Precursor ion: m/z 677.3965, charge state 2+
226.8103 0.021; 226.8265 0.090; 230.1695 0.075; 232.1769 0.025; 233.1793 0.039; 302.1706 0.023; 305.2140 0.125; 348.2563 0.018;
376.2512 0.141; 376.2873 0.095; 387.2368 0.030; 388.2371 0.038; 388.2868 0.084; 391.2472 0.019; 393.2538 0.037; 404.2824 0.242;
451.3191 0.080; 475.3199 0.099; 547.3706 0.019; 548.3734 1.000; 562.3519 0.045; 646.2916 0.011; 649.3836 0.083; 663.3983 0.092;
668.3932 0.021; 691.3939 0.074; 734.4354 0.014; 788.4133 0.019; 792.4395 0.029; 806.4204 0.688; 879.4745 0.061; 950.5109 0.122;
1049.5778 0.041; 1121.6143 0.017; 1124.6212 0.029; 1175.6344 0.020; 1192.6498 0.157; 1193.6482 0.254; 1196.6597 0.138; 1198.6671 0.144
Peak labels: y1 at 451.3191, y2 at 548.3734, y3 at 663.3983, y4 at 792.4395, y5 at 879.4745, y6 at 950.5109, b1 at 404.2824, b2 at 475.3199, b3 at 562.3519, b4 at 691.3939, b5 at 806.4204, b5-H2O at 788.4133, a1 at 376.2873, prec-H2O²⁺ at 668.3932, tag ion at 305.2140
Likeliest peptide: (tmtpro)-VASEDPK(tmtpro)
Match probability: 99%
Modifications: a TMTpro tag on the N-terminus and a TMTpro tag on K7
Calculated monoisotopic mass: 1352.7797 Da
Precursor error: -0.9 ppm
Bond coverage: 6 of 6
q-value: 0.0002
Neutral mass: 1352.778 Da

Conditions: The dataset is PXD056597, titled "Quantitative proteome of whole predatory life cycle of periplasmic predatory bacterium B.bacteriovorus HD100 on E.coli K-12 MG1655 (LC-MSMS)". organism=Bdellovibrio bacteriovorus HD100. Proteolytic enzyme: trypsin. The data come from Orbitrap Fusion Lumos.